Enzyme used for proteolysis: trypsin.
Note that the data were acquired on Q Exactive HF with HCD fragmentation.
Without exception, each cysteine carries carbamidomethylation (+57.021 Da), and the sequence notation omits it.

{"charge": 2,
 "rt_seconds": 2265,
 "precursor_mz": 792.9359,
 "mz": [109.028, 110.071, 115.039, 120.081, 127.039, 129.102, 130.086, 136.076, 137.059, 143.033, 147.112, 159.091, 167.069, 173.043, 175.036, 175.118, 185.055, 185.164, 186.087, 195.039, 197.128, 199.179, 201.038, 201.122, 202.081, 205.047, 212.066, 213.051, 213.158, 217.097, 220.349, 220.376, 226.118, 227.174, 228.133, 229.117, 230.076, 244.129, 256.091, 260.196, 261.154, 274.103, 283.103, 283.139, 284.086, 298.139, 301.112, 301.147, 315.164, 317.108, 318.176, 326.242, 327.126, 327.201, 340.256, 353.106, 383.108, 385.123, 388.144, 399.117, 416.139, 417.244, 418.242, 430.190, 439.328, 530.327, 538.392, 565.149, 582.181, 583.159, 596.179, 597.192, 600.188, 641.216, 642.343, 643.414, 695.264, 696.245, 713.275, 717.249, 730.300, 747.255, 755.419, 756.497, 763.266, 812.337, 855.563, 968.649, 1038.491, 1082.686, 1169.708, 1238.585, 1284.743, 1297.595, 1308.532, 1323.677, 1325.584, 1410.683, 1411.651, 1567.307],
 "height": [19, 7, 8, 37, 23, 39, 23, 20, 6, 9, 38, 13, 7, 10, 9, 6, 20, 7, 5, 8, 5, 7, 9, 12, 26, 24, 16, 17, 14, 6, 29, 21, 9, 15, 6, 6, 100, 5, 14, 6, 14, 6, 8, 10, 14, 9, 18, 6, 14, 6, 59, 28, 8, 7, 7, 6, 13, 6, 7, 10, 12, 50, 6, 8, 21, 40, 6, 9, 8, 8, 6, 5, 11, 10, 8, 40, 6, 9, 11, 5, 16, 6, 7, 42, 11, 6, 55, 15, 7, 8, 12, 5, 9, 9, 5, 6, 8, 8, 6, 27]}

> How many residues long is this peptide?
15 residues.

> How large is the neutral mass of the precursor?
1583.857 Da, which is the difference m/z − 1.00728 multiplied by 2.

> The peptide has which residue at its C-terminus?
Lysine, K.

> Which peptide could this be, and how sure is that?
DNADSNIVILLVGNK, probability 0.99

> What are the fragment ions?
b2 (230.076), y3 (318.176), y8 (855.563), y4 (417.244), y7 (756.497), y6 (643.414), y5 (530.327), y1-H2O (129.102), y1 (147.112), int(IVI) (326.242), a2 (202.081), y1-NH3 (130.086), int(IVIL) (439.328), b3 (301.112), b2-NH3 (213.051), b7 (730.300), b2-H2O (212.066), y9 (968.649), int(IL) (227.174), y2 (261.154), int(IV) (213.158), int(ADS-H2O) (256.091), b3-NH3 (284.086), int(SNI) (315.164), b4 (416.139), y11 (1169.708), b7-NH3 (713.275), b6-NH3 (600.188), b4-NH3 (399.117), y12 (1284.743), y10 (1082.686), b3-H2O (283.103), int(DSNI) (430.190), int(IL-CO) (199.179), int(NIV) (327.201), int(ILL) (340.256), int(IV-CO) (185.164), a4 (388.144), b8-NH3 (812.337), y3-NH3 (301.147), int(ADS) (274.103), int(DSN) (317.108), int(NI) (228.133), int(NA) (186.087), y2-NH3 (244.129)

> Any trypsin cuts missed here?
Count: 0.

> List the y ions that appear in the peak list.
y1, y2, y3, y4, y5, y6, y7, y8, y9, y10, y11 and y12.